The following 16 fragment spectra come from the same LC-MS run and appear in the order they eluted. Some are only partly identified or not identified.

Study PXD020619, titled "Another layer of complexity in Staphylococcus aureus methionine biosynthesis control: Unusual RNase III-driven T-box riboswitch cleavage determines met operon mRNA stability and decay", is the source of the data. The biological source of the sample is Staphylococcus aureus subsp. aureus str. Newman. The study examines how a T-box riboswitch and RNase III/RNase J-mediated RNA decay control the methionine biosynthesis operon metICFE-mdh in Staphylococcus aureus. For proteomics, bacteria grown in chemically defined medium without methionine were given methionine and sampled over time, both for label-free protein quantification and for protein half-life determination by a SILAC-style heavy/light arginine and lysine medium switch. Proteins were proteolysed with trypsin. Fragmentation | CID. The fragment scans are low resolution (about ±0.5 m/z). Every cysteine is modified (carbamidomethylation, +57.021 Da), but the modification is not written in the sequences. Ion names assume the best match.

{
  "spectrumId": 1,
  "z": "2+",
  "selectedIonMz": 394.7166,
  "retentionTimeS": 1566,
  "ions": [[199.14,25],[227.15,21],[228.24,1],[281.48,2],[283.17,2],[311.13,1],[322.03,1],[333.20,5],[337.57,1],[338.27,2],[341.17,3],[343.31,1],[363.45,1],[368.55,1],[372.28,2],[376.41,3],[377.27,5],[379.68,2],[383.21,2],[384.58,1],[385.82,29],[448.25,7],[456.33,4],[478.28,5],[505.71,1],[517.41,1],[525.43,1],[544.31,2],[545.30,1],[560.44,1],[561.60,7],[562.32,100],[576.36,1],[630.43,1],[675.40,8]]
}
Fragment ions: 333.20 = y3, 448.25 = y4, 562.32 = y5, 675.40 = y6, 338.27 = y6^2, 227.15 = b2, 341.17 = b3, 456.33 = b4, 199.14 = a2, 385.82 = p-H2O^2
Peptide: LLNDGTR
Est. probability: 0.98

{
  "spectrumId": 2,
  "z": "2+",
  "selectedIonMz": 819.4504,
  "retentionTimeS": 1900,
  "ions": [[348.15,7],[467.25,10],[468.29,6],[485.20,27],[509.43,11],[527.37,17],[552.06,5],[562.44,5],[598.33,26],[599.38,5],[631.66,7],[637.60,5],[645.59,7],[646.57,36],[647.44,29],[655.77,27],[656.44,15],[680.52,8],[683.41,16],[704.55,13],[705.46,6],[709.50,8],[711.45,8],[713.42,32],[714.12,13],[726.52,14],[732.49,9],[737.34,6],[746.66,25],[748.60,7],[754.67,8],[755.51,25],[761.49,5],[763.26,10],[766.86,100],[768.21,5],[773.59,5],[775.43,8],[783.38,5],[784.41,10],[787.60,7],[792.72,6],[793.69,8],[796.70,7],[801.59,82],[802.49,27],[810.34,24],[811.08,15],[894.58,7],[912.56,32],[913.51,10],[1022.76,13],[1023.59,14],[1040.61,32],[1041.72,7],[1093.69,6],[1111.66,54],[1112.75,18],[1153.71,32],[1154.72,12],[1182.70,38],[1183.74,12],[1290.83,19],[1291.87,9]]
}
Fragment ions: 348.15 = y3, 485.20 = y4, 711.45 = y6, 912.56 = y8, 1040.61 = y9, 1111.66 = y10, 1182.70 = y11, 713.42 = y13^2, 763.26 = y14^2, 527.37 = b5, 726.52 = b7, 1153.71 = b11, 1290.83 = b12, 746.66 = b14^2, 467.25 = y4-H2O, 894.58 = y8-H2O, 1093.69 = y10-H2O, 704.55 = y13-H2O^2, 509.43 = b5-H2O, 709.50 = b7-NH3, 598.33 = y5 or b6, 1023.59 = b10-NH3 or y9-NH3, 810.34 = p-H2O^2, 913.51 = y8 iso1, 1041.72 = y9 iso1, 1112.75 = y10 iso1, 1154.72 = b11 iso1, 1183.74 = y11 iso1, 1291.87 = b12 iso1
Peptide: LVDKAAQSNLIHSNK
Est. probability: 0.99

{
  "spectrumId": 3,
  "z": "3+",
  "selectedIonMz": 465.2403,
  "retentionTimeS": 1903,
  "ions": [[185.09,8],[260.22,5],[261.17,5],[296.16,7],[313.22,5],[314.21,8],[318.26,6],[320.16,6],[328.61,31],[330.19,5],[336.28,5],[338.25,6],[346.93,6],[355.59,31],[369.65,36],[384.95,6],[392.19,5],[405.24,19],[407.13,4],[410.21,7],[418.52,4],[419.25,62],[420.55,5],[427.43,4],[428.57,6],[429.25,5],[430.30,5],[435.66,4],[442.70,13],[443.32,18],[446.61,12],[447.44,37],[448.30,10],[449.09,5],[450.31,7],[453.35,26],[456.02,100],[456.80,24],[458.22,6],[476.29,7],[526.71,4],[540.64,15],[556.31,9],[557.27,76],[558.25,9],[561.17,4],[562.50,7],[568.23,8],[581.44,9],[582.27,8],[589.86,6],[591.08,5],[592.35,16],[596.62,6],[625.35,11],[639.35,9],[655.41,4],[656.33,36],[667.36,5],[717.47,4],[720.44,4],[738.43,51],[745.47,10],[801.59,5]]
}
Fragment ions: 738.43 = y6, 369.65 = y6^2, 419.25 = y7^2, 476.29 = y8^2, 443.32 = b4, 557.27 = b5, 656.33 = b6, 328.61 = b6^2, 442.70 = b8^2, 330.19 = y3-NH3, 720.44 = y6-H2O, 639.35 = b6-NH3, 558.25 = b5 iso1
Peptide: KQADNVNNYLSK
Est. probability: 0.98

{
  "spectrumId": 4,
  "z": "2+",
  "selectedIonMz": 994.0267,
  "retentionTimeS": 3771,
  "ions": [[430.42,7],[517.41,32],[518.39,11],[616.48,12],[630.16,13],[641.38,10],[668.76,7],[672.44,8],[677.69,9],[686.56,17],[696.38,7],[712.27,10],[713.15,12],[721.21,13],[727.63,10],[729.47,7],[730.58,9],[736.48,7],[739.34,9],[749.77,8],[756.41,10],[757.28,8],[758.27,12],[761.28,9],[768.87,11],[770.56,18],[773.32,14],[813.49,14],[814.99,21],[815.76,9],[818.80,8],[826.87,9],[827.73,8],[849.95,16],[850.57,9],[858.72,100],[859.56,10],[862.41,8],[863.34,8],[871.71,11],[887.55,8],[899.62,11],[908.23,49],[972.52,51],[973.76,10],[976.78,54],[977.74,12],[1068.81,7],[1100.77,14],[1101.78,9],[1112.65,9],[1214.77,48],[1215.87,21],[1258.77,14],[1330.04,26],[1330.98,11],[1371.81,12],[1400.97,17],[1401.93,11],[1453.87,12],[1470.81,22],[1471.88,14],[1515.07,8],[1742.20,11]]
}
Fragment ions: 430.42 = y4, 517.41 = y5, 616.48 = y6, 729.47 = y7, 858.72 = y8, 972.52 = y9, 1100.77 = y10, 1214.77 = y11, 1330.04 = y12, 1400.97 = y13, 1515.07 = y14, 758.27 = y14^2, 814.99 = y15^2, 908.23 = y17^2, 773.32 = b8, 887.55 = b9, 1258.77 = b12, 1371.81 = b13, 686.56 = b13^2, 1470.81 = b14, 871.71 = b17^2, 641.38 = b7-NH3, 756.41 = b8-NH3, 1112.65 = b11-NH3, 1453.87 = b14-NH3, 518.39 = y5 iso1, 859.56 = y8 iso1, 1101.78 = y10 iso1, 1215.87 = y11 iso1, 1330.98 = y12 iso1, 1401.93 = y13 iso1, 1471.88 = b14 iso1
Peptide: TAVSNNADNKNELVSLAVK
Est. probability: 0.99

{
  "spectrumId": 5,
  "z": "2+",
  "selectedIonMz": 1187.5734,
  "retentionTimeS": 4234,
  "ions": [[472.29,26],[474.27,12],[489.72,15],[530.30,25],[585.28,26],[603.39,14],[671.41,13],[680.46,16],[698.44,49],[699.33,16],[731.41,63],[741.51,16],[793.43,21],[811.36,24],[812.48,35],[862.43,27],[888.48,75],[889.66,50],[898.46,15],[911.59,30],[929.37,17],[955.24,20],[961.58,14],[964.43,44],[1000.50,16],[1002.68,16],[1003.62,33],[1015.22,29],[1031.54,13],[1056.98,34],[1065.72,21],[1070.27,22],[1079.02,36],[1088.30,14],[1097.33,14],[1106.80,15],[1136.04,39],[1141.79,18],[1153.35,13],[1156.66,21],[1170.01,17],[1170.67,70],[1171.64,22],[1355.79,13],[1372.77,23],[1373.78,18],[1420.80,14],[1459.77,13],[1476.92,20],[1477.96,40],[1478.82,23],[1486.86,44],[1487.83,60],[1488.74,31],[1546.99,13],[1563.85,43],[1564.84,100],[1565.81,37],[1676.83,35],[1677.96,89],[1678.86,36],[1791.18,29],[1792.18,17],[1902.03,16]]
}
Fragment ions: 474.27 = y4, 603.39 = y5, 888.48 = y8, 1002.68 = y9, 1476.92 = y14, 1563.85 = y15, 1676.83 = y16, 964.43 = y18^2, 1079.02 = y21^2, 585.28 = b6, 698.44 = b7, 811.36 = b8, 898.46 = b9, 1372.77 = b14, 1486.86 = b15, 1459.77 = y14-NH3, 680.46 = b7-H2O, 793.43 = b8-H2O, 1355.79 = b14-NH3, 955.24 = y18-H2O^2 or b10, 699.33 = b7 iso1, 889.66 = y8 iso1, 1373.78 = b14 iso1
Peptide: SMGATHIISGGQTMNPSTEDIVK
Est. probability: 0.99

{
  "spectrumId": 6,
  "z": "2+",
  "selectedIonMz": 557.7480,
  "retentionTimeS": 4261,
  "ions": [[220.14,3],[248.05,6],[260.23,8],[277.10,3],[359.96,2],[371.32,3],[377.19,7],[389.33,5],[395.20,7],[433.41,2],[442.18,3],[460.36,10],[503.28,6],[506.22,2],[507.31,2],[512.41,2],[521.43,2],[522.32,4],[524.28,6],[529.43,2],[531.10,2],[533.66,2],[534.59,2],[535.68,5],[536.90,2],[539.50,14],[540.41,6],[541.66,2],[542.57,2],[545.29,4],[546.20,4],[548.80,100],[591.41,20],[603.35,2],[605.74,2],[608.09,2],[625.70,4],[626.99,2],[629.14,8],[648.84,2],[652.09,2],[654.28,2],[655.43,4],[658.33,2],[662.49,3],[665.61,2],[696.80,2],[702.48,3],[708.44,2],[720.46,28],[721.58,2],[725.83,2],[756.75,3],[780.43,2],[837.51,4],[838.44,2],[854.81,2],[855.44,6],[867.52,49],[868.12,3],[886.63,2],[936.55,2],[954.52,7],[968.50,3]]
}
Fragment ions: 260.23 = y2, 389.33 = y3, 460.36 = y4, 591.41 = y5, 720.46 = y6, 867.52 = y7, 954.52 = y8, 395.20 = b3, 524.28 = b4, 655.43 = b5, 855.44 = b7, 968.50 = b8, 371.32 = y3-H2O, 702.48 = y6-H2O, 377.19 = b3-H2O, 506.22 = b4-H2O, 220.14 = a2, 548.80 = p-H2O^2, 721.58 = y6 iso1
Peptide: CSFEMAELK
Est. probability: 0.99

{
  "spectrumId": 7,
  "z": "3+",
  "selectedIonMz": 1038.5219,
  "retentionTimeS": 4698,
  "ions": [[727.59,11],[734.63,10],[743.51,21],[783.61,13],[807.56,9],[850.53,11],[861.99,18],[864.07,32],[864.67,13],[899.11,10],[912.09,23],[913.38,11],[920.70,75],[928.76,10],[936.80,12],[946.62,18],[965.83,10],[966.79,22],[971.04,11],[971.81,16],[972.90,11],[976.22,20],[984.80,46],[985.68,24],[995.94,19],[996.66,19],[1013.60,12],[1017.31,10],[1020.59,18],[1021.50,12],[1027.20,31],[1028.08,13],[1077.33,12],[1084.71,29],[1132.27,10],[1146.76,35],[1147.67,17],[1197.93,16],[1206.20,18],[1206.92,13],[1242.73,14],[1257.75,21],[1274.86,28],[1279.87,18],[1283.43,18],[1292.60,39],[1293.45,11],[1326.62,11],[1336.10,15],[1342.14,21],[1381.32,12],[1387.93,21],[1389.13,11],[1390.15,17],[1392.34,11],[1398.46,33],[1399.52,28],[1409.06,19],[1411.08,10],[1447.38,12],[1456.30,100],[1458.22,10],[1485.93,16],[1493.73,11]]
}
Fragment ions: 946.62 = y9, 1146.76 = y11, 1274.86 = y12, 1387.93 = y13, 936.80 = y17^2, 1279.87 = y23^2, 1458.22 = y26^2, 1493.73 = y27^2, 1242.73 = b11, 1485.93 = b13, 743.51 = b13^2, 807.56 = b14^2, 864.07 = b15^2, 920.70 = b16^2, 984.80 = b17^2, 1292.60 = b23^2, 1342.14 = b24^2, 1398.46 = b25^2, 1257.75 = y12-NH3, 1084.71 = b19^2 or y20-H2O^2, 1206.20 = b21^2 or y22-H2O^2, 1147.67 = y11 iso1
Peptide: KAVEQEENDAKKDQLLQSLNEGDVIDGK
Est. probability: 0.99

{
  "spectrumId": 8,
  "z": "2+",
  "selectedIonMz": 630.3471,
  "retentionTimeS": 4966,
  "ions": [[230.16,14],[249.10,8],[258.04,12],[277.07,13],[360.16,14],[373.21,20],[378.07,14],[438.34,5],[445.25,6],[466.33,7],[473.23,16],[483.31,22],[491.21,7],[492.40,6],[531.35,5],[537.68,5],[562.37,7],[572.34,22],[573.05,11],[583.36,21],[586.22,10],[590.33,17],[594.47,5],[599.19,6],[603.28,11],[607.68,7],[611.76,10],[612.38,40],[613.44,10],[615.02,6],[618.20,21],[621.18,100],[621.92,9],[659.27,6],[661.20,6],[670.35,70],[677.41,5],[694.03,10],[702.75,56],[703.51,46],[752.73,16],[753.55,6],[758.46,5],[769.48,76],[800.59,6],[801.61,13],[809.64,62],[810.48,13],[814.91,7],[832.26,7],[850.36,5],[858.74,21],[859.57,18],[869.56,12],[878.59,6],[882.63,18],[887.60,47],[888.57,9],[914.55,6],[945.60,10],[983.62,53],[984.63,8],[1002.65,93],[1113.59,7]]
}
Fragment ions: 373.21 = y3, 583.36 = y5, 670.35 = y6, 769.48 = y7, 882.63 = y8, 983.62 = y9, 277.07 = b2, 378.07 = b3, 491.21 = b4, 590.33 = b5, 677.41 = b6, 887.60 = b8, 1113.59 = b10, 483.31 = y9-H2O^2, 360.16 = b3-H2O, 473.23 = b4-H2O, 572.34 = b5-H2O, 659.27 = b6-H2O, 869.56 = b8-H2O, 249.10 = a2, 562.37 = a5, 621.18 = p-H2O^2, 888.57 = b8 iso1
Peptide: FETIVSPLPEK
Est. probability: 0.99

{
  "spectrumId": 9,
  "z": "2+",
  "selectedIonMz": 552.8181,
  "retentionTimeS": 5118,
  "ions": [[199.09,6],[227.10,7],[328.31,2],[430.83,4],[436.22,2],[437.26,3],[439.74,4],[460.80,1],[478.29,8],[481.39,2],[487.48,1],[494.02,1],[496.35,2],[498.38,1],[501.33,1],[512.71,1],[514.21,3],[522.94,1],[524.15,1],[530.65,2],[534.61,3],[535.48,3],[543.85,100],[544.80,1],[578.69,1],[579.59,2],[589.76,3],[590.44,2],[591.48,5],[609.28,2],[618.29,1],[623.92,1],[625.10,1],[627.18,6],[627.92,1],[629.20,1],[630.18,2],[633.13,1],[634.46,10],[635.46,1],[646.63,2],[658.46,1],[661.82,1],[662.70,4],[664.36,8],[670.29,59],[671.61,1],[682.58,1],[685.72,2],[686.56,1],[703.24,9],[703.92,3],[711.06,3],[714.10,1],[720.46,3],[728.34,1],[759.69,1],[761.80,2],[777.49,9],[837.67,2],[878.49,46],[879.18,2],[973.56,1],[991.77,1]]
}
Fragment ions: 478.29 = y4, 591.48 = y5, 720.46 = y6, 777.49 = y7, 878.49 = y8, 439.74 = y8^2, 227.10 = b2, 328.31 = b3, 514.21 = b5, 703.24 = y6-NH3, 199.09 = a2, 543.85 = p-H2O^2
Peptide: ILTGEIPSFK
Est. probability: 0.99

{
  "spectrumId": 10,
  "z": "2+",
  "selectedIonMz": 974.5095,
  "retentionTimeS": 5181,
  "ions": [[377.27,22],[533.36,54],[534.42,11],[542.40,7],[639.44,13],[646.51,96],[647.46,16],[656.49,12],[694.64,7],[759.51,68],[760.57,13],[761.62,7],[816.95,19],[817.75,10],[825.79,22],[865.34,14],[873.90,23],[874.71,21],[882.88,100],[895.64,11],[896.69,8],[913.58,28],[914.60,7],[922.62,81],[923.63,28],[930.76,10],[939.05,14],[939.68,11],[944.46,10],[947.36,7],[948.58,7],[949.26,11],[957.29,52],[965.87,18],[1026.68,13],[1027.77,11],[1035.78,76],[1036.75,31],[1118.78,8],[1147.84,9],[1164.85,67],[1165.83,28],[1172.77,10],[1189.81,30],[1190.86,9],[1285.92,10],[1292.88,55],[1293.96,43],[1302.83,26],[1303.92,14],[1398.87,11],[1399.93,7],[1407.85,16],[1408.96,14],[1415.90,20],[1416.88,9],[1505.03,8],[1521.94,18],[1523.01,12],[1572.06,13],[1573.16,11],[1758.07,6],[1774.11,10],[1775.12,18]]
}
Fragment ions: 377.27 = y3, 533.36 = y5, 646.51 = y6, 759.51 = y7, 922.62 = y8, 1035.78 = y9, 1164.85 = y10, 1292.88 = y11, 1407.85 = y12, 1521.94 = y13, 825.79 = y14^2, 882.88 = y15^2, 939.05 = y16^2, 656.49 = b6, 913.58 = b8, 1026.68 = b9, 1189.81 = b10, 1302.83 = b11, 1415.90 = b12, 1572.06 = b14, 1774.11 = b16, 1505.03 = y13-NH3, 639.44 = b6-NH3, 895.64 = b8-H2O, 1172.77 = b10-NH3, 1398.87 = b12-NH3, 965.87 = p-H2O^2, 534.42 = y5 iso1, 647.46 = y6 iso1, 760.57 = y7 iso1, 914.60 = b8 iso1, 923.63 = y8 iso1, 1036.75 = y9 iso1, 1165.83 = y10 iso1, 1190.86 = b10 iso1, 1293.96 = y11 iso1, 1303.92 = b11 iso1, 1399.93 = b12-NH3 iso1, 1408.96 = y12 iso1, 1416.88 = b12 iso1, 1523.01 = y13 iso1, 1573.16 = b14 iso1
Peptide: ALNQNDKELYILGVSDR
Est. probability: 0.99

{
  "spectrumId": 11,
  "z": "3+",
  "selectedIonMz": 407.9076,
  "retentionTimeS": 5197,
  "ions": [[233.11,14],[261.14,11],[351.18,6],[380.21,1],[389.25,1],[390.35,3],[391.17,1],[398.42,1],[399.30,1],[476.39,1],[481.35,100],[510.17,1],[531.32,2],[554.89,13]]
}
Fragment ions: 351.18 = y6^2, 481.35 = y8^2, 554.89 = y9^2, 261.14 = b2, 233.11 = a2
Peptide: LFFIGEAIRR
Est. probability: 0.90

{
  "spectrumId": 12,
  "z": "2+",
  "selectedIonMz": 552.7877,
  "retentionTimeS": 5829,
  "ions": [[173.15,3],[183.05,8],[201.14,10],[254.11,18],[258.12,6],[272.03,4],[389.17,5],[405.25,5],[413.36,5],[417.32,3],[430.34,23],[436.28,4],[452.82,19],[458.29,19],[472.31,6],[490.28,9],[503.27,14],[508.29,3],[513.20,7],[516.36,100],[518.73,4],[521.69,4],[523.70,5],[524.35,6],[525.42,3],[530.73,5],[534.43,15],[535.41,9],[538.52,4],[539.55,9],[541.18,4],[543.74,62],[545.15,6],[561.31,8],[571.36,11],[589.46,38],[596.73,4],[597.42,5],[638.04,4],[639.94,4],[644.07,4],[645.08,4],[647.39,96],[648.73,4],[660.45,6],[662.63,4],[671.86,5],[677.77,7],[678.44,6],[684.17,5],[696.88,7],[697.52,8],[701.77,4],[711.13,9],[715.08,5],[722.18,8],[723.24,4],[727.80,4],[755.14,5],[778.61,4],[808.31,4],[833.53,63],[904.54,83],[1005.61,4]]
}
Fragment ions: 516.36 = y4, 647.39 = y5, 833.53 = y6, 417.32 = y6^2, 904.54 = y7, 452.82 = y7^2, 1005.61 = y8, 503.27 = y8^2, 201.14 = b2, 458.29 = b4, 589.46 = b5, 254.11 = b3-H2O, 571.36 = b5-H2O, 173.15 = a2, 430.34 = a4, 561.31 = a5, 543.74 = p-H2O^2
Peptide: VTAWMPLMR
Est. probability: 0.99

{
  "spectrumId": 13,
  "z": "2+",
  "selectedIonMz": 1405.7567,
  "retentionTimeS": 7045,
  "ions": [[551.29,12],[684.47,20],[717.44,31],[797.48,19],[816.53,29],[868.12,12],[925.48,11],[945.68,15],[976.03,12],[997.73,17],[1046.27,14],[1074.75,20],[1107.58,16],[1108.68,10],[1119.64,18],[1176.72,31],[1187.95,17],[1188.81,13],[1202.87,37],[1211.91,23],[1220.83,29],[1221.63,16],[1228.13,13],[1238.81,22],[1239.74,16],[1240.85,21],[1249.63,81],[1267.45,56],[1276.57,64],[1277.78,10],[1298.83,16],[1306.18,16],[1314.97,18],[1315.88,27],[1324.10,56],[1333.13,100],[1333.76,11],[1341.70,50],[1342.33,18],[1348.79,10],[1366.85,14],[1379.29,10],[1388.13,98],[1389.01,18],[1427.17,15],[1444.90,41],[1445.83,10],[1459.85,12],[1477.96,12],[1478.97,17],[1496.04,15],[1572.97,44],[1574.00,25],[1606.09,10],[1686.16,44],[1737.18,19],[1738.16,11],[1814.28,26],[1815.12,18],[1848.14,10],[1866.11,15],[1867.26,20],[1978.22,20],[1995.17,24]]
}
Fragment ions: 717.44 = y7, 816.53 = y8, 945.68 = y9, 1074.75 = y10, 1315.88 = y12, 1444.90 = y13, 1572.97 = y14, 1686.16 = y15, 1814.28 = y16, 1249.63 = y22^2, 1341.70 = y24^2, 797.48 = b7, 997.73 = b9, 1238.81 = b11, 1366.85 = b12, 1496.04 = b13, 1737.18 = b15, 1866.11 = b16, 1995.17 = b17, 1211.91 = b22^2, 1276.57 = b23^2, 1333.13 = b24^2, 1298.83 = y12-NH3, 1220.83 = b11-H2O, 1348.79 = b12-H2O, 1477.96 = b13-H2O, 1478.97 = b13-NH3, 1848.14 = b16-H2O, 1978.22 = b17-NH3, 1239.74 = b11 iso1, 1445.83 = y13 iso1, 1574.00 = y14 iso1, 1738.16 = b15 iso1, 1815.12 = y16 iso1, 1867.26 = b16 iso1
Peptide: EALPKEEAEKLKEQLEEVGATVEIK
Est. probability: 0.50
Also possible: EALPKEEAEKLKEQLEEVGATVELK, probability 0.50
Leucine and isoleucine cannot be told apart here.

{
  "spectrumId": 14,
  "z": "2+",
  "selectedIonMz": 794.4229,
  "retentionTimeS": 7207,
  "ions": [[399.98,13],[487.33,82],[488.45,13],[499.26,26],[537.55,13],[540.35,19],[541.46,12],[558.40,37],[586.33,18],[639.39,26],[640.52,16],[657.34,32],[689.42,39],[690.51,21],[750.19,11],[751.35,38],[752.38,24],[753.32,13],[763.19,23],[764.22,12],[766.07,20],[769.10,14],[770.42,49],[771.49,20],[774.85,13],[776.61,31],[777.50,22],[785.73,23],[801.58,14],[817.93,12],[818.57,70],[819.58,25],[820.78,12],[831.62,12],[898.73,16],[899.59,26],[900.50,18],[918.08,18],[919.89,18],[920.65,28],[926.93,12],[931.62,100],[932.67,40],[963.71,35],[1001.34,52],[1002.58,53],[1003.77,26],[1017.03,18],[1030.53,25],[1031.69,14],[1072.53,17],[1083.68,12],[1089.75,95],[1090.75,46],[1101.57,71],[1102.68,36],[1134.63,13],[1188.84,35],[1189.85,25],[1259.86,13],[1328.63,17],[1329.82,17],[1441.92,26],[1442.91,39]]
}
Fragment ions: 487.33 = y4, 558.40 = y5, 689.42 = y6, 818.57 = y7, 931.62 = y8, 1002.58 = y9, 1089.75 = y10, 1188.84 = y11, 1259.86 = y12, 766.07 = y15^2, 499.26 = b6, 586.33 = b7, 657.34 = b8, 770.42 = b9, 899.59 = b10, 1030.53 = b11, 1101.57 = b12, 1328.63 = b14, 540.35 = y5-H2O, 639.39 = b8-H2O, 785.73 = p-H2O^2, 488.45 = y4 iso1, 690.51 = y6 iso1, 771.49 = b9 iso1, 819.58 = y7 iso1, 900.50 = b10 iso1, 932.67 = y8 iso1, 1003.77 = y9 iso1, 1031.69 = b11 iso1, 1090.75 = y10 iso1, 1102.68 = b12 iso1, 1189.85 = y11 iso1, 1329.82 = b14 iso1
Peptide: GAEAAVSAIEMANLLK
Est. probability: 0.99

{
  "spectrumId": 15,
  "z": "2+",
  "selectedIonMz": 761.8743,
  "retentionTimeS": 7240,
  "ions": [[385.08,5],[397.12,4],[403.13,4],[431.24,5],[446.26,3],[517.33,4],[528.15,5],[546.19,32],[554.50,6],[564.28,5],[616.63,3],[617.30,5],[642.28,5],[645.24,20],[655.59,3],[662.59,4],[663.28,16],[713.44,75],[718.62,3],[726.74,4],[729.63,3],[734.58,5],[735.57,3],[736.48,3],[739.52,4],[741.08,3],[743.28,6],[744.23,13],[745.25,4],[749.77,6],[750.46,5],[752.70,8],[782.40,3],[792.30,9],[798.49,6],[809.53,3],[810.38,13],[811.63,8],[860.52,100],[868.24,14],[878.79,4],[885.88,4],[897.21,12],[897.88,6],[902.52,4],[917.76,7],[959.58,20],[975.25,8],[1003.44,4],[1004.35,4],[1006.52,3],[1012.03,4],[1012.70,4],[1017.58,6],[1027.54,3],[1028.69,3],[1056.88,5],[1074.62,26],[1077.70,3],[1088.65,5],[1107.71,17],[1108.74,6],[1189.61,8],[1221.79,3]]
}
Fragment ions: 446.26 = y4, 517.33 = y5, 713.44 = y7, 860.52 = y8, 959.58 = y9, 1074.62 = y10, 564.28 = b5, 663.28 = b6, 810.38 = b7, 1006.52 = b9, 546.19 = b5-H2O, 645.24 = b6-H2O, 792.30 = b7-H2O, 782.40 = a7
Peptide: EDGFDVFPVAEAVK
Est. probability: 0.99

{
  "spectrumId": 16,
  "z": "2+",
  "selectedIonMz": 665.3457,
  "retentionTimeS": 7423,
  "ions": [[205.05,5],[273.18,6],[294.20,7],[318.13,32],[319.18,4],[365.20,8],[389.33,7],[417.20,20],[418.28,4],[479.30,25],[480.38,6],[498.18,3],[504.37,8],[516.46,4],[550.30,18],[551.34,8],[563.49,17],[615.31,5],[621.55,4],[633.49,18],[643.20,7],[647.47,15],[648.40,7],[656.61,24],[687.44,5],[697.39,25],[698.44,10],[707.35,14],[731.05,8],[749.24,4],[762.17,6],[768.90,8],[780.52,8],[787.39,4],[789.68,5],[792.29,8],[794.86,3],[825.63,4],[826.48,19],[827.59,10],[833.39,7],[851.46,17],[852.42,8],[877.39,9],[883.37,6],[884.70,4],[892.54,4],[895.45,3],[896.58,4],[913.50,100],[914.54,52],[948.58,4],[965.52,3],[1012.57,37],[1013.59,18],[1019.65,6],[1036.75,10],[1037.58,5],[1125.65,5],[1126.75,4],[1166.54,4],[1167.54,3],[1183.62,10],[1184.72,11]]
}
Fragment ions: 294.20 = y2, 365.20 = y3, 479.30 = y4, 550.30 = y5, 697.39 = y6, 826.48 = y7, 913.50 = y8, 1012.57 = y9, 1125.65 = y10, 563.49 = y10^2, 205.05 = b2, 318.13 = b3, 417.20 = b4, 504.37 = b5, 633.49 = b6, 780.52 = b7, 851.46 = b8, 965.52 = b9, 1183.62 = b11, 895.45 = y8-H2O, 615.31 = b6-H2O, 833.39 = b8-H2O, 948.58 = b9-NH3, 1019.65 = b10-NH3, 1166.54 = b11-NH3, 389.33 = a4, 656.61 = p-H2O^2, 418.28 = b4 iso1, 480.38 = y4 iso1, 551.34 = y5 iso1, 698.44 = y6 iso1, 827.59 = y7 iso1, 852.42 = b8 iso1, 914.54 = y8 iso1, 1013.59 = y9 iso1, 1126.75 = y10 iso1, 1167.54 = b11-NH3 iso1
Peptide: GFLVSEFANAFK
Est. probability: 0.99